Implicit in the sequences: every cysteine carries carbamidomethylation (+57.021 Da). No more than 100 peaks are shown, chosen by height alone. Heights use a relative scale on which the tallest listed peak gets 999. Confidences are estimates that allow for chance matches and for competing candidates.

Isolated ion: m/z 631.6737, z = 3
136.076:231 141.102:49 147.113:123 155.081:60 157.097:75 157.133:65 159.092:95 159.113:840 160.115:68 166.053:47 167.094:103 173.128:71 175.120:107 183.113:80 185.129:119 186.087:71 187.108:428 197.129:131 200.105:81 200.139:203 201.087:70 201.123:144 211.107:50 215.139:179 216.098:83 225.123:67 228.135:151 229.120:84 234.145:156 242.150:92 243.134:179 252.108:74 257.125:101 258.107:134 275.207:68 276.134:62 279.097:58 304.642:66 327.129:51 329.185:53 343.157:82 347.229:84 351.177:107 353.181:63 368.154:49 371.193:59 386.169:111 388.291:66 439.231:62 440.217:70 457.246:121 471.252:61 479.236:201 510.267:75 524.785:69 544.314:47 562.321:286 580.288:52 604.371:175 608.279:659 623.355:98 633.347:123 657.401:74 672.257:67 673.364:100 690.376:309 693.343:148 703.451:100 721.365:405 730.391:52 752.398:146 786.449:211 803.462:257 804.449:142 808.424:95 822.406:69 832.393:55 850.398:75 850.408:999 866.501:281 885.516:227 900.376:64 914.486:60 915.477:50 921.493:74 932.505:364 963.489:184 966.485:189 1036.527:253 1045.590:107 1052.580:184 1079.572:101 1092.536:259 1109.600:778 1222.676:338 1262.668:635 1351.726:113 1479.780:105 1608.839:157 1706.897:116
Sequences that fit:
1. SVVGAGAEIGWYVSELKK (confidence 99%)
Mods: none
Monoisotopic mass: 1892.0044 Da
Taxon: Sordaria macrospora
Observed mass: 1891.999 Da
Stretches of unproven order: S1-V2, V3-A5, Y12-V13, S14-E15
Marked peaks: 136.08 [imm(Y)], 147.11 [y1], 159.09 [imm(W)], 159.11 [a2], 160.12 [a2 iso1], 186.09 [internal GAG], 187.11 [b2], 228.14 [internal VGA], 257.13 [internal GAGA], 258.11 [internal GAE], 275.21 [y2], 371.19 [internal GAEI], 388.29 [y3], 471.25 [b6], 604.37 [y5], 866.50 [y7], 1052.58 [y8], 1109.60 [y9], 1222.68 [y10], 1351.73 [y11], 1479.78 [y13], 1706.90 [y16]

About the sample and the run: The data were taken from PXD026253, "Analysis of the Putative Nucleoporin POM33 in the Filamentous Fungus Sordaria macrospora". The material is from Sordaria macrospora. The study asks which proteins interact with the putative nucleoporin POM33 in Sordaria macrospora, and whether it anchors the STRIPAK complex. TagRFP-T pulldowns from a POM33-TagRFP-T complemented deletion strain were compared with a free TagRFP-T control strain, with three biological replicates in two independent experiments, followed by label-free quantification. Sample details: material: mycelium; medium: biomalt maize medium (BMM), liquid; time: 3 days growth; extract: anti-TagRFP-T pulldown, in-gel tryptic digest. Protein digestion was performed with trypsin. Measurements were performed with Q Exactive HF as the instrument. These are deconvoluted peaks, so an ion of higher charge, the precursor included, can appear at its 1+ m/z.